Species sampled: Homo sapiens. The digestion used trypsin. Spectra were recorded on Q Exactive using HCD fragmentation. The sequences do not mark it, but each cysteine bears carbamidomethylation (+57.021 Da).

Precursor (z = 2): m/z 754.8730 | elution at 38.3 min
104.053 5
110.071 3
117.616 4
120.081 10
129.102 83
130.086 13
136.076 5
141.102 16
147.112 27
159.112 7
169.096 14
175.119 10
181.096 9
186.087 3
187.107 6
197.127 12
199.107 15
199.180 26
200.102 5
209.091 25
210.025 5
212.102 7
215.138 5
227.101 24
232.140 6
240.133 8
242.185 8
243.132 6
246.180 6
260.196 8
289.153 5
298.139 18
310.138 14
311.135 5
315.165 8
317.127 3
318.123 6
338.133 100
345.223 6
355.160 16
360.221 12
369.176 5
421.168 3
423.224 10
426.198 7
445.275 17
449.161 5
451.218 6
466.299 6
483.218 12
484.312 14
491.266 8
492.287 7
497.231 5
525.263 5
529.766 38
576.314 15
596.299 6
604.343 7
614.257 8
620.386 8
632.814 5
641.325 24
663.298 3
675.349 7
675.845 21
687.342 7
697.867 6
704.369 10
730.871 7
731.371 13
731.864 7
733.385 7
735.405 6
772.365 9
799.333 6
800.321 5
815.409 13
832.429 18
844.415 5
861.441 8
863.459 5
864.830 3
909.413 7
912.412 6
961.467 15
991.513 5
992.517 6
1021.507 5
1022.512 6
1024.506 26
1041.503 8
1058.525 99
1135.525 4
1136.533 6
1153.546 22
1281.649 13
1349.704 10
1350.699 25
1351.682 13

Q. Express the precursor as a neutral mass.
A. The calculation (m/z − 1.00728) × 2 returns 1507.731 Da.

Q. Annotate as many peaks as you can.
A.
y1 147.112
y2 260.196
y4 445.275
y5 576.314
y6 704.369
y7 832.429
y8 961.467
y9 1058.525
y9²⁺ 529.766
b2 209.091
b3 338.133
b4 451.218
y1-H2O 129.102
y1-NH3 130.086
y2-H2O 242.185
y6-NH3 687.342
y7-NH3 815.409
y9-NH3 1041.503
a2 181.096
a3 310.138
a4 423.224
internal-QMG 317.127
internal-PEQ 355.160
internal-PEQQ 483.218
internal-PEQQM 614.257
imm(M) 104.053

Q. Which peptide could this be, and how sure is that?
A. [Gln->pyro-Glu]-QPELPEQQMGQLK (almost certain)
Probably co-isolated: LLKEYQELMNVK (2+), giving y2 246.180, y3 360.221, b4 484.312, y5 604.343, y6 733.385, y7 861.441, y8 1024.506, y9 1153.546, y10 1281.649